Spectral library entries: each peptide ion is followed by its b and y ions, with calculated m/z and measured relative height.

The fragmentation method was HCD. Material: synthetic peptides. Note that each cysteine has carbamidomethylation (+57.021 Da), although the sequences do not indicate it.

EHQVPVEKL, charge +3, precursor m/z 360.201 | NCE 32
132.102 11 y1
260.197 48 y2
267.109 83 b2
293.184 19 y5++
389.239 21 y3
395.167 100 b3
488.308 15 y4
494.236 21 b4
585.361 16 y5

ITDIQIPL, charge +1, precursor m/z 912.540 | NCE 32
229.155 36 y2
330.166 67 b3
342.239 10 y3
443.250 47 b4
571.309 100 b5
684.393 20 b6

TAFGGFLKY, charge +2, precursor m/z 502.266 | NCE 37
173.092 100 b2
182.081 15 y1
310.176 99 y2
320.160 3 b3
423.260 21 y3
434.203 2 b5
570.329 5 y4
581.272 2 b6
627.350 13 y5
684.372 51 y6
831.440 33 y7
902.477 5 y8

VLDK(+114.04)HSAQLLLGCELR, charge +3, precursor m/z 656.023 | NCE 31
175.119 7 y1
213.160 13 b2
288.203 9 y2
328.187 2 b3
374.195 5 y6++
417.246 4 y3
430.737 2 y7++
433.230 2 b7++
497.259 16 b8++
553.801 27 b9++
577.276 12 y4
610.343 12 b10++
634.298 100 y5
666.885 2 b11++
698.872 4 y12++
707.383 3 b5
747.382 92 y6
794.416 3 b6
819.941 3 y13++
860.466 37 y7
865.453 6 b7
877.454 15 y14++
933.996 6 y15++
973.550 13 y8
993.511 9 b8
1101.609 3 y9
1106.595 9 b9
1172.646 1 y10
1219.679 4 b10
1259.678 3 y11

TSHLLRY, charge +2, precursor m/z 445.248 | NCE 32
182.081 6 y1
189.087 7 b2
220.119 3 b4++
326.146 14 b3
338.182 11 y2
351.208 92 y5++
354.711 5 b6++
394.724 24 y6++
439.230 3 b4
451.266 46 y3
564.350 100 y4
701.409 33 y5
788.441 7 y6